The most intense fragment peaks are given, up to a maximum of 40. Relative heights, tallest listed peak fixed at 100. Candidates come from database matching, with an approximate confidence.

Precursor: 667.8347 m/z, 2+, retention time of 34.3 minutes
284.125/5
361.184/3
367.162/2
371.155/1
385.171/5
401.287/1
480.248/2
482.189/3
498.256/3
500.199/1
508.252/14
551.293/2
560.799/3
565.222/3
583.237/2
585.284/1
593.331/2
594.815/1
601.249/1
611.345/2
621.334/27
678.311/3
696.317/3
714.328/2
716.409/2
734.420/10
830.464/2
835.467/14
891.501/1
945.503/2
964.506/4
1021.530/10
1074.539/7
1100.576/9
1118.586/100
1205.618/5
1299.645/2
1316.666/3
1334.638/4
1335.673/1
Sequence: ESPGETIIFEGR, 99%
Monoisotopic mass: 1333.6514 Da; Precursor mass error: +2.6 ppm; Cleavages seen: 9 of 11; Protein: Inosine-5'-monophosphate dehydrogenase (guaB, A0A1M7C5P0); Location: 372-383; Observed mass: 1333.655 Da; Order taken from the database: E10-R12
Fragment matches: 284.125 PGE internal | 361.184 y3+ | 371.155 b4+ | 385.171 PGET internal | 482.189 b5-H2O+ | 498.256 PGETI internal | 500.199 b5+ | 508.252 y4+ | 583.237 b6-H2O+ | 601.249 b6+ | 621.334 y5+ | 696.317 b7-H2O+ | 714.328 b7+ | 716.409 y6-H2O+ | 734.420 y6+ | 835.467 y7+ | 964.506 y8+ | 1021.530 y9+ | 1100.576 y10-H2O+ | 1118.586 y10+ | 1205.618 y11+

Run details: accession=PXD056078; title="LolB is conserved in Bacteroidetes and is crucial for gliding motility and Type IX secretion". The origin of the sample is Flavobacterium johnsoniae. Proteins were digested with trypsin. Which instrument? timsTOF Pro.